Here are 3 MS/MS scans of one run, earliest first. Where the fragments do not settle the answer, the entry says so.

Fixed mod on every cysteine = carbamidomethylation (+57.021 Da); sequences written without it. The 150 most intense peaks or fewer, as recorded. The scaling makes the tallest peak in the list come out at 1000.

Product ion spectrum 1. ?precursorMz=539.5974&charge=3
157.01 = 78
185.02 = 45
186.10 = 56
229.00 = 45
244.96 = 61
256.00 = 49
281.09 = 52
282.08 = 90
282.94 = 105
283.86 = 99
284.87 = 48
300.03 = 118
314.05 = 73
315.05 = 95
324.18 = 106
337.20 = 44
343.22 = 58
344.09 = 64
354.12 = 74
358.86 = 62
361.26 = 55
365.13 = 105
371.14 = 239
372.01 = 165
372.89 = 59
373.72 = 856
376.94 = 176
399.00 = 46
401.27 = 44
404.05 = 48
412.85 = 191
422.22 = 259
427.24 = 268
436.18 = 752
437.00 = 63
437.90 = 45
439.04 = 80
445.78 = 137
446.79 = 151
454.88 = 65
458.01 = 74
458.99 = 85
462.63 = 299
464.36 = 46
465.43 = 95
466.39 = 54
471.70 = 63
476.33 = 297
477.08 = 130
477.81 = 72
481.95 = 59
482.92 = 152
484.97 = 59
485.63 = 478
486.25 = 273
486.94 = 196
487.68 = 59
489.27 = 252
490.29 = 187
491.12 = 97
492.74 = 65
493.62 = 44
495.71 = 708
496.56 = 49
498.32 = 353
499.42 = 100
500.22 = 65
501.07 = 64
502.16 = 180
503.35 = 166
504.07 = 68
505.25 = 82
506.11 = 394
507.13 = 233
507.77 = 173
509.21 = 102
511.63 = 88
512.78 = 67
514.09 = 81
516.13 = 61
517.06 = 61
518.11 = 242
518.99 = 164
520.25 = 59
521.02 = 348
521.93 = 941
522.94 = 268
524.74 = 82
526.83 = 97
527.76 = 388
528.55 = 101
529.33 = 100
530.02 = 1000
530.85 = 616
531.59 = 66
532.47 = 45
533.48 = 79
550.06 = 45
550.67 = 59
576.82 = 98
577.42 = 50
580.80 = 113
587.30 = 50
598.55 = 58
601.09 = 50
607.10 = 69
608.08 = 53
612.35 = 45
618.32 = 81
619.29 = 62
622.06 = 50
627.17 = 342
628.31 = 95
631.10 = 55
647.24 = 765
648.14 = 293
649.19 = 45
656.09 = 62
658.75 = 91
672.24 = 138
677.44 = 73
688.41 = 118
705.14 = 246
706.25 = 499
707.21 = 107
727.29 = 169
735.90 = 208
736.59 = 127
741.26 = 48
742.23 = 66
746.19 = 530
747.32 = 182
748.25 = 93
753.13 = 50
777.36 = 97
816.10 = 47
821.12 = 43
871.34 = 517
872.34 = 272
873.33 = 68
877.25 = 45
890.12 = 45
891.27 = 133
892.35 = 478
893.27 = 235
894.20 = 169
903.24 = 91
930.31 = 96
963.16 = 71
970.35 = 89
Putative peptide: VRELEN[+0.9840]EVENEQK
Assignment confidence: 0.95
Alternatives: -
Calculated monoisotopic mass: 1615.7689 Da
Bonds covered: 7 of 12
Precursor neutral mass: 1615.770 Da
Interpreted peaks: 373.72 (y6^2), 436.18 (b7^2), 485.63 (b8^2), 495.71 (y8^2), 498.32 (b4), 499.42 (b4 M+1), 518.11 (y4), 627.17 (b5), 628.31 (b5 M+1), 647.24 (y5), 648.14 (y5 M+1), 735.90 (b12^2), 742.23 (b6), 746.19 (y6), 747.32 (y6 M+1), 871.34 (b7), 872.34 (b7 M+1), 970.35 (b8)

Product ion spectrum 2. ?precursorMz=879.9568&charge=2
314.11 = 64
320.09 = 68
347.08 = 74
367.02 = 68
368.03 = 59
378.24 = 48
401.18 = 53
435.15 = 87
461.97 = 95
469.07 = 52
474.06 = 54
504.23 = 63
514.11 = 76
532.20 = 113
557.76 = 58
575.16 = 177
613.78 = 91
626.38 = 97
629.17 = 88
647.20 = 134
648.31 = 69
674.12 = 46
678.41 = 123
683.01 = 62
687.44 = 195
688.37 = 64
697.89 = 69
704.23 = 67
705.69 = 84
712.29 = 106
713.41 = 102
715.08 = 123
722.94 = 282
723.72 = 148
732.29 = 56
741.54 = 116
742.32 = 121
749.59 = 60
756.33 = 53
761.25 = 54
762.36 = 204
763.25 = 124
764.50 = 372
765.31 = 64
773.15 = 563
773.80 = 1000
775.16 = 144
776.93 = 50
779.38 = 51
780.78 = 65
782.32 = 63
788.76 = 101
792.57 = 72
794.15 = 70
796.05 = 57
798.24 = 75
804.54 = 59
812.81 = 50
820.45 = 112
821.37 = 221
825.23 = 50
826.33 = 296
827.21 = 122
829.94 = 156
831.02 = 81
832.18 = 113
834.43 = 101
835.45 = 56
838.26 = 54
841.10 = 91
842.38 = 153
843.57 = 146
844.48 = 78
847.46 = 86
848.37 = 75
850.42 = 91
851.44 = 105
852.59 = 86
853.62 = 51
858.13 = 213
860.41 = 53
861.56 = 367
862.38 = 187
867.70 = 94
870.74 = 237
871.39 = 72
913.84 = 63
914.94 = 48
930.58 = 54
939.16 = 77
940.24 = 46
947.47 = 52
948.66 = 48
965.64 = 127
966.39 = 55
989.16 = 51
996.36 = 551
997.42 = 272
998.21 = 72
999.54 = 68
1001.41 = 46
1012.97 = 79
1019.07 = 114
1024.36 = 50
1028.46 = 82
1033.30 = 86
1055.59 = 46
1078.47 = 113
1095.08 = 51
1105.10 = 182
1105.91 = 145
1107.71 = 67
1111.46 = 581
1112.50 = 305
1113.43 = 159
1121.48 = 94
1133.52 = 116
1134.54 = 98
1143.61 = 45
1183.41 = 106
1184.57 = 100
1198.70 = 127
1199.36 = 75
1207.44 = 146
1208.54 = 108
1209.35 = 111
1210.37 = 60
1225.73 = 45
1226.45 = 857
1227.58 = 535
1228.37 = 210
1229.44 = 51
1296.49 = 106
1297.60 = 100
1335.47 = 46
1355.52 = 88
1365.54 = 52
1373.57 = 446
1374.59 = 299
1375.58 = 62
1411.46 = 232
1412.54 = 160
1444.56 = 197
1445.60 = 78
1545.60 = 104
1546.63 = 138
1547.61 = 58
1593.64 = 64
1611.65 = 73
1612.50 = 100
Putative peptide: VITAFN[+0.9840]DGLNHLDSLK isolated at M+1
Assignment confidence: 0.90
Alternatives: -
Calculated monoisotopic mass: 1756.8996 Da
Bonds covered: 13 of 15
Precursor neutral mass: 1757.899 Da (M+1 peak)
Interpreted peaks: 314.11 (b3), 347.08 (y3), 367.02 (b4-H2O), 504.23 (a5), 514.11 (b5-H2O), 532.20 (b5), 575.16 (y5), 613.78 (y11^2), 629.17 (b6-H2O), 647.20 (b6), 648.31 (b6 M+1), 687.44 (y12^2), 712.29 (y6), 722.94 (y13^2), 762.36 (b7), 763.25 (b7 M+1), 773.80 (y14^2), 826.33 (y7), 827.21 (y7 M+1), 829.94 (y15^2), 996.36 (y9), 997.42 (y9 M+1), 1028.46 (b10-H2O), 1111.46 (y10), 1112.50 (y10 M+1), 1183.41 (b11), 1184.57 (b11 M+1), 1226.45 (y11), 1227.58 (y11 M+1), 1296.49 (b12), 1297.60 (b12 M+1), 1355.52 (y12-H2O), 1373.57 (y12), 1374.59 (y12 M+1), 1411.46 (b13), 1412.54 (b13 M+1), 1444.56 (y13), 1445.60 (y13 M+1), 1545.60 (y14), 1593.64 (b15-H2O), 1611.65 (b15)

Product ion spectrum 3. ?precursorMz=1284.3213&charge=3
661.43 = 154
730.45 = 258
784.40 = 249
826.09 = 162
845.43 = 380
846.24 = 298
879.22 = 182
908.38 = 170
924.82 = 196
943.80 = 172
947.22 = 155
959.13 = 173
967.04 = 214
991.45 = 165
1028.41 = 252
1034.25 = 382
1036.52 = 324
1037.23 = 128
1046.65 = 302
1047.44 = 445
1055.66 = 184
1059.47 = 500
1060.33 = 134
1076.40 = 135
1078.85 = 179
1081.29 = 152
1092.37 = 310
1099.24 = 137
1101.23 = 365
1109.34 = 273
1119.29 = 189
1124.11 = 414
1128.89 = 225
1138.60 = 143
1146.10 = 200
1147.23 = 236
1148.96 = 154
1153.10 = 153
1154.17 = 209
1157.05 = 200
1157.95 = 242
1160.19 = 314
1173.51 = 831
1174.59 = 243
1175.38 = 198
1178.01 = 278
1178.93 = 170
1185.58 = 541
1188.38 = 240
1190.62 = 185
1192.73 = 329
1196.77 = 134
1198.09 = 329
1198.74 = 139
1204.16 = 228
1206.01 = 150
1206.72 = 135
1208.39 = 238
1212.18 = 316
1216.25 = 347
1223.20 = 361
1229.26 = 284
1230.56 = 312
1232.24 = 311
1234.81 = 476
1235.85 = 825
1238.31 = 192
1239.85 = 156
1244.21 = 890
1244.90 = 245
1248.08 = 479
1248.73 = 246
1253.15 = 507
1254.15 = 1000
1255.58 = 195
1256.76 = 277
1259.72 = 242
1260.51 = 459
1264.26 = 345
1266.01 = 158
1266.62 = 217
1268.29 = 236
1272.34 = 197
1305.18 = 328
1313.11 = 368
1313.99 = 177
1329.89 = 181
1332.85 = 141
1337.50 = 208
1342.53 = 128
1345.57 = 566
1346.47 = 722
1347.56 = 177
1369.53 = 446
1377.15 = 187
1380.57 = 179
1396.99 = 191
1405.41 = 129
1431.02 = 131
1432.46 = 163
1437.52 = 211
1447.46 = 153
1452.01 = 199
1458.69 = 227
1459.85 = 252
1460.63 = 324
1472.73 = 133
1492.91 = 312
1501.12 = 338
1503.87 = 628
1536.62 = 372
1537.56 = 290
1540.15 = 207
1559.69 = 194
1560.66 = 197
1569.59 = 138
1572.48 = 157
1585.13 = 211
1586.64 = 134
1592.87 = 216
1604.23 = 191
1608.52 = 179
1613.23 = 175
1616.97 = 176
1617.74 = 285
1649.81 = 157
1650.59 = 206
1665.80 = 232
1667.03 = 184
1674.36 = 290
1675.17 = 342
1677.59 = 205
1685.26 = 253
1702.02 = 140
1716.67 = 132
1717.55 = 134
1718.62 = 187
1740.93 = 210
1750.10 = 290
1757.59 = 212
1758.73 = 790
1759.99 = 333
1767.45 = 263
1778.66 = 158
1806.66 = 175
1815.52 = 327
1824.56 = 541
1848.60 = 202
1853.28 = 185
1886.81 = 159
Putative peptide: MIHTPDADLDVTNILQADEPTTLATNTLDLNSVLGK isolated at M+1
Assignment confidence: 0.80
Alternatives: MIHTPDADLDVTNILQADEPTTLATN[+0.9840]TLDLNSVLGK, 0.10
Precursor neutral mass: 3849.942 Da (M+1 peak)
Interpreted peaks, assuming the first: 845.43 (y8), 924.82 (b17^2), 943.80 (y18^2), 1047.44 (b19^2), 1059.47 (y10), 1060.33 (y10 M+1), 1101.23 (y21^2), 1109.34 (b10), 1146.10 (b21^2), 1173.51 (y11), 1174.59 (y11 M+1), 1208.39 (b11), 1253.15 (b23^2), 1345.57 (y13), 1458.69 (y14), 1459.85 (y14 M+1), 1536.62 (b14), 1537.56 (b14 M+1), 1559.69 (y15), 1674.36 (b31^2), 1767.45 (b33^2), 1886.81 (y18)

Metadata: Proteins were proteolysed with trypsin. MS2 fragmentation method: CID. Fragment tolerance: 0.5 m/z.